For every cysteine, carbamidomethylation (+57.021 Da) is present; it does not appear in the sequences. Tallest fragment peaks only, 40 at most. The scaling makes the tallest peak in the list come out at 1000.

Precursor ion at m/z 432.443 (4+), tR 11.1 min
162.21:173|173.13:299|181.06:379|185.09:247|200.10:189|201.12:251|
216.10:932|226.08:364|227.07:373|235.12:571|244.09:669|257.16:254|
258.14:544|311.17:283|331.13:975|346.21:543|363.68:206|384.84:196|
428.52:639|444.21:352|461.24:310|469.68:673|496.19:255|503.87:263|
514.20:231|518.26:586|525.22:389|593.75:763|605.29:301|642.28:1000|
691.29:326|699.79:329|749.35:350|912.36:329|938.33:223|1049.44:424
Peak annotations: 173.13 is a(2), 200.10 is AQ internal, 201.12 is b(2), 216.10 is SQ internal, 235.12 is PH internal, 244.09 is QD internal, 257.16 is y(2)-H2O, 258.14 is y(2)-NH3, 311.17 is b(3)-H2O, 331.13 is SQD internal, 346.21 is y(3), 428.52 is y(12)+++, 444.21 is b(4), 461.24 is y(4), 518.26 is y(5), 525.22 is y(10)++, 593.75 is y(11)++, 605.29 is y(6), 642.28 is y(12)++, 691.29 is b(13)++, 699.79 is y(13)++, 749.35 is y(8), 1049.44 is y(10)
Sequences that fit:
#1 LSQDPHHM[Dioxidation]GSSGDAQK (fairly confident)
Modified residues: dioxidation on M8
Elemental formula: C68H107N23O28S
Theoretical neutral mass: 1725.7377 Da
Share of listed intensity explained: 74%
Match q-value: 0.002
Source protein: Uncharacterized protein (RvY_00942-1, A0A1D1UEJ7)
Location: 129-144
Order not fixed by the main ion series: L1-S2, H7-M8, G9-S10, A14-K16

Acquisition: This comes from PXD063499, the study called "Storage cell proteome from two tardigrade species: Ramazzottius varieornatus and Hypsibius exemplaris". Organisms in this study: Ramazzottius varieornatus and Hypsibius exemplaris. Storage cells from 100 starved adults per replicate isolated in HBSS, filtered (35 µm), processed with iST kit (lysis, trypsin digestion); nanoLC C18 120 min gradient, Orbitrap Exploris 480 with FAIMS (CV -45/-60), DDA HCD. Conditions of this sample: material: storage cells; treatment: starved 48 h. Protein digestion was performed with trypsin. Instrument and fragmentation method: Orbitrap Exploris 480, HCD.